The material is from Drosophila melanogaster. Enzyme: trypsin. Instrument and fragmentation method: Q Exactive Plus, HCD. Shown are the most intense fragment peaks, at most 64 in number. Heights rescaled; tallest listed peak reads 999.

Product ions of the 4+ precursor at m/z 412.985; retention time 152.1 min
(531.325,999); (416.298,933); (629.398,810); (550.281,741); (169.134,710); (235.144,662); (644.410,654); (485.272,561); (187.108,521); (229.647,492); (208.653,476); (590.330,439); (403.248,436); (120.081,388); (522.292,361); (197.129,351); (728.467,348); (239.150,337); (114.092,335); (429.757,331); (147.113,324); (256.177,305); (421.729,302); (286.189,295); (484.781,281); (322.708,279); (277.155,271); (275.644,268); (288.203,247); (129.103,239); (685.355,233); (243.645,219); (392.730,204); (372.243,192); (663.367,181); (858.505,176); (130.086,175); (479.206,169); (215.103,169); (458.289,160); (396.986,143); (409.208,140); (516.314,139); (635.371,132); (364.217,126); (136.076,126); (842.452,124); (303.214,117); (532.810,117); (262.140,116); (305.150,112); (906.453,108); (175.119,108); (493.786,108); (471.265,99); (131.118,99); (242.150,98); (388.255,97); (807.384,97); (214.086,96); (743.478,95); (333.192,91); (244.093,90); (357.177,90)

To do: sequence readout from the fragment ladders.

The precursor sits at m/z 412.985 with charge 4+, so the neutral mass is 1647.911 Da.

With water plus a proton (19.018) as the starting point, the y ladder from the C-terminus reads:
y1 147.113: +128.095 = K
y2 303.214: +156.101 = R
y3 416.298: +113.084 = L/I
y4 531.325: +115.027 = D
y5 644.410: +113.085 = L/I
y6 743.478: +99.068 = V
y7 858.505: +115.027 = D
Last y ion to MH+: 790.41 = a gap (residues unknown)

Starting from a proton (1.007), the b series reads from the N-terminus:
b2 256.177: +255.170 = perhaps R + V (order unknown)
b3 403.248: +147.071 = F
b4 550.281: +147.033 = M(+15.99)
b5 663.367: +113.086 = L/I
b7 906.453: +243.086 = perhaps D + Q, or E + N, or G + W (order unknown)

From b 663.367, y 858.505 and the neutral mass: 128.05 = Q

Partial sequence: (255.170 Da)FM[+15.9949]LQDVLDLRK. L is written for L/I.

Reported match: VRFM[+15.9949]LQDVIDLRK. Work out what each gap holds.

The gap of 255.170 is VR, calculated 255.170.
Total: 1647.913 Da calculated, 1647.911 Da from the precursor.

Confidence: near certain
Marked peaks: 147.113 [y1], 303.214 [y2], 416.298 [y3], 208.653 [y3^2], 531.325 [y4], 644.410 [y5], 322.708 [y5^2], 743.478 [y6], 372.243 [y6^2], 858.505 [y7], 429.757 [y7^2], 493.786 [y8^2], 256.177 [b2], 403.248 [b3], 550.281 [b4], 275.644 [b4^2], 663.367 [b5], 906.453 [b7], 129.103 [y1-H2O], 130.086 [y1-NH3], 286.189 [y2-NH3], 484.781 [y8-H2O^2], 485.272 [y8-NH3^2], 239.150 [b2-NH3], 120.081 [b2-NH3^2], 842.452 [b7-CH4SO], 635.371 [a5], 396.986 [precursor-CH4SO^4], 187.108 [internal DV-CO], 215.103 [internal DV], 242.150 [internal LQ], 244.093 [internal QD], 357.177 [internal LQD]